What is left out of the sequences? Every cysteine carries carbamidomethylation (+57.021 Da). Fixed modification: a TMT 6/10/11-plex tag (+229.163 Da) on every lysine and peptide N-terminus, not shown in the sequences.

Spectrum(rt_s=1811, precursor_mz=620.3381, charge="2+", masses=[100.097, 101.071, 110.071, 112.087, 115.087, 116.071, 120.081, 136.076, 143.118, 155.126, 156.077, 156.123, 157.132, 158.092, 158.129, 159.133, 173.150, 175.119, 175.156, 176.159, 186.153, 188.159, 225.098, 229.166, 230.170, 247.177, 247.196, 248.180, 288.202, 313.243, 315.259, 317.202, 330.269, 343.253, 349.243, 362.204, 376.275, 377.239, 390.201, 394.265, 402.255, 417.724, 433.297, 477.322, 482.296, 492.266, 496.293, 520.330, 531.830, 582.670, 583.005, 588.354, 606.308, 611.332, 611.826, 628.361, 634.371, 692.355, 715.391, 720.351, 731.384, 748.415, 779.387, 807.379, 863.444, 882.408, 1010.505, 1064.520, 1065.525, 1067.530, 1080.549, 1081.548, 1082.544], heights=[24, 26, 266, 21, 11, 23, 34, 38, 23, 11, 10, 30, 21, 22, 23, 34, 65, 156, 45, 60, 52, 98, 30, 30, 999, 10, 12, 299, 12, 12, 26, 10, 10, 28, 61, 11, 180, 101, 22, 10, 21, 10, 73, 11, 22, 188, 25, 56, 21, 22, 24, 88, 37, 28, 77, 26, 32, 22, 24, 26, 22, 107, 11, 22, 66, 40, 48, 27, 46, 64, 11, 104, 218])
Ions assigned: [(376.275, "y1"), (433.297, "y2"), (520.330, "y3"), (634.371, "y4"), (748.415, "y5"), (863.444, "y6"), (377.239, "b1"), (492.266, "b2"), (606.308, "b3"), (720.351, "b4"), (807.379, "b5"), (731.384, "y5-NH3"), (349.243, "a1"), (692.355, "a4"), (779.387, "a5"), (611.332, "parent-H2O^2+"), (611.826, "parent-NH3^2+"), (120.081, "immonium F"), (230.170, "whole tag")]
Sequences that fit:
- FDNNSGK: confident
Mods: only the fixed ones
Molecular formula: C48[13C]8H88N12[15N]2O17
Monoisotopic mass: 1238.6661 Da
Precursor error: -3.6 ppm
Explained intensity: 47%
Backbone bonds with an ion: 6 of 6
Protein: Striatin (STRN, A0A669AYY4)
Protein's organism: Oreochromis niloticus
Order taken from the database: none

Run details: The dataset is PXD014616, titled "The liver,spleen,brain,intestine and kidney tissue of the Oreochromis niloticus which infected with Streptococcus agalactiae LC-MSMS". The sample under study is from Oreochromis niloticus niloticus. Digestion enzyme: trypsin. Data were collected with HCD fragmentation on Q Exactive.